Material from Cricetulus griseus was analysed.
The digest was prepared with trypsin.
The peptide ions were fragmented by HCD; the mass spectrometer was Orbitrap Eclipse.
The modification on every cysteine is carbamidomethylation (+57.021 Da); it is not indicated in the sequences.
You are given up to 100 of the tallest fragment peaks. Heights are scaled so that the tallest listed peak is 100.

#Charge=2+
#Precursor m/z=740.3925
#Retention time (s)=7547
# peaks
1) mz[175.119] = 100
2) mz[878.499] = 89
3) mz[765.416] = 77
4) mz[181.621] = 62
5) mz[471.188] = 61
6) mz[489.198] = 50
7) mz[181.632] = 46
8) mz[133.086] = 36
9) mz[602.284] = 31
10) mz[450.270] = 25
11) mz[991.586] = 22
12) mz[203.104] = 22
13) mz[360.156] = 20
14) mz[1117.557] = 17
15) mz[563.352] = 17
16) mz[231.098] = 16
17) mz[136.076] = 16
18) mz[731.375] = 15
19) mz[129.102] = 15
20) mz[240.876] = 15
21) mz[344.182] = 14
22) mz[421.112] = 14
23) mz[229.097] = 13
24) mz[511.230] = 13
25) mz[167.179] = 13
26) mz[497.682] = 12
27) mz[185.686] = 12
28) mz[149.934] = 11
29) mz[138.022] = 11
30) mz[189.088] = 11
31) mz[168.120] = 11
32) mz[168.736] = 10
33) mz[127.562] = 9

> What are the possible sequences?
(-17.03)-QFTELLSDIGFVK
Confidence: 0.99

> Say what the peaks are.
y4 450.270
y5 563.352
y7 765.416
y8 878.499
y9 991.586
b3 360.156
b4 489.198
b5 602.284
y1-H2O 129.102
b4-H2O 471.188
int(TE-CO) 203.104
int(TE) 231.098
int(TEL) 344.182